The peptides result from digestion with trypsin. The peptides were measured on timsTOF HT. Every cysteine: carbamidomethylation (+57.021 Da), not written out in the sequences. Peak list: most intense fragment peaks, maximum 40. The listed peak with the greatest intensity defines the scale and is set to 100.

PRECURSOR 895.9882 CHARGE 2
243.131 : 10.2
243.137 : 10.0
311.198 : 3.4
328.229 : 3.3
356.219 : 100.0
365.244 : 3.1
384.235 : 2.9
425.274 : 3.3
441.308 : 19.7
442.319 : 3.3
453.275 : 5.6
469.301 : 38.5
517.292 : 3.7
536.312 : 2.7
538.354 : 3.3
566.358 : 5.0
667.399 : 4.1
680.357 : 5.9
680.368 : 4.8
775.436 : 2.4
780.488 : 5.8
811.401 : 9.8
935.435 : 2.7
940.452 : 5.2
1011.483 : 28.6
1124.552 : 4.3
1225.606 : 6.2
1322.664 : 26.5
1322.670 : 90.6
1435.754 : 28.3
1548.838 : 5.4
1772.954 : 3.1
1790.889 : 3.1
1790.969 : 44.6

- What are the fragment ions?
  243.131 [b2]; 328.229 [a3]; 356.219 [b3]; 425.274 [internal LLPT]; 441.308 [a4]; 469.301 [b4]; 517.292 [y4]; 566.358 [b5]; 667.399 [b6]; 680.357 [y5]; 780.488 [b7]; 811.401 [y6]; 940.452 [y7]; 1011.483 [y8]; 1124.552 [y9]; 1225.606 [y10]; 1322.664 [y11]; 1435.754 [y12]; 1548.838 [y13]; 1790.969 [precursor]

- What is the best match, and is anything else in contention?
  LELLPTIAEMYEQLK (confidence 0.99)

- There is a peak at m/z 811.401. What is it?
  m/z 811.401 is assigned as y6, that is, the last 6 residues (MYEQLK), charge 1+.

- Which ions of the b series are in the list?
  b2, b3, b4, b5, b6 and b7.